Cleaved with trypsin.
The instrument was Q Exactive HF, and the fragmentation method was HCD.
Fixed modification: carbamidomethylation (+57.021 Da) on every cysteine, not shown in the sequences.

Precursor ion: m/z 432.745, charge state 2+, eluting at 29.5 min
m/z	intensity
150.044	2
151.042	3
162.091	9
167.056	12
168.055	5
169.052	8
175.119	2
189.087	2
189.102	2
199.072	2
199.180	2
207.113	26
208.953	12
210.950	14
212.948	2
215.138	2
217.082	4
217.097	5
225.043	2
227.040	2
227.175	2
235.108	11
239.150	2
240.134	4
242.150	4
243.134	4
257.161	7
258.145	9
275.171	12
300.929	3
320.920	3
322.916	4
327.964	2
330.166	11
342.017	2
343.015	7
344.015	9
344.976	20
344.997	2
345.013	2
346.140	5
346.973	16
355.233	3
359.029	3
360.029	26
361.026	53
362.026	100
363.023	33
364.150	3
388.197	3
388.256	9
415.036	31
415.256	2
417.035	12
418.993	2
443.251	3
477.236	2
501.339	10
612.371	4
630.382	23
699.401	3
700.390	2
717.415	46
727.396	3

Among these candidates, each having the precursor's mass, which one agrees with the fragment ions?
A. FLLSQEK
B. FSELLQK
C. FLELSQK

B, sequence FSELLQK. Series b and y, matched ions: 1 for A, 8 for B and 2 for C.

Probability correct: 0.99
Annotated peaks:
mz,ion
207.113,a2
217.097,b2-H2O
235.108,b2
257.161,y2-H2O
258.145,y2-NH3
275.171,y2
330.166,SEL internal
346.140,b3-H2O
355.233,LLQ internal
364.150,b3
388.256,y3
443.251,SELL internal
477.236,b4
501.339,y4
612.371,y5-H2O
630.382,y5
699.401,y6-H2O
700.390,y6-NH3
717.415,y6